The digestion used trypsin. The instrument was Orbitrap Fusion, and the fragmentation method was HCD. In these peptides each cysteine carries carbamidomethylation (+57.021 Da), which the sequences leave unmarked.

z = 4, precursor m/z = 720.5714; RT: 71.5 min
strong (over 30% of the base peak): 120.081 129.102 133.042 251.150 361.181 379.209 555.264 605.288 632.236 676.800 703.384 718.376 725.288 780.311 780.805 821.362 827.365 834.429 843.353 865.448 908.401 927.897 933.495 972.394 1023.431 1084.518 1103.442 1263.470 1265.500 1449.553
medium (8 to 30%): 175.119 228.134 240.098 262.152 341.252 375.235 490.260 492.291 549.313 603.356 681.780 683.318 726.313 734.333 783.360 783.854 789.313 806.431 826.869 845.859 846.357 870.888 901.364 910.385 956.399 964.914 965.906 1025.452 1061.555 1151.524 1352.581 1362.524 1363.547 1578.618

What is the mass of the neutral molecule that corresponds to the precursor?
2878.256 Da, found by subtracting 1.00728 from the m/z and multiplying the difference by 4.

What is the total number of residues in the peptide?
Its length is 25 residues.

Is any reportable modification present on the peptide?
No modifications to list.

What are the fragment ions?
| m/z | ion |
|---|---|
| 120.081 | immonium F |
| 133.042 | immonium C(cam) |
| 175.119 | y1 |
| 262.152 | y2 |
| 341.252 | b3 |
| 375.235 | y3 |
| 490.260 | y4 |
| 603.356 | b5 |
| 605.288 | y5 |
| 676.800 | y12²⁺ |
| 718.376 | b6 |
| 734.333 | y6 |
| 783.360 | y14²⁺ |
| 821.362 | y7 |
| 826.869 | y15²⁺ |
| 865.448 | b7 |
| 908.401 | y8 |
| 927.897 | y17²⁺ |
| 1023.431 | y9 |
| 1151.524 | y10 |
| 1352.581 | y12 |

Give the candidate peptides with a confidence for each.
KLVFDDFCDSSNVSNKDSSEDDISR, confident, 99%
Probable second peptide in the scan: IHQIGPGMVQQIQSVCMECQGHGER (4+), giving b2 251.150, y3 361.181, b3 379.209, b4 492.291, b5 549.313, y5 555.264, y6 683.318, b7 703.384, b8 834.429, y7 843.353, b9 933.495, y8 972.394, b10 1061.555, y9 1103.442, y10 1263.470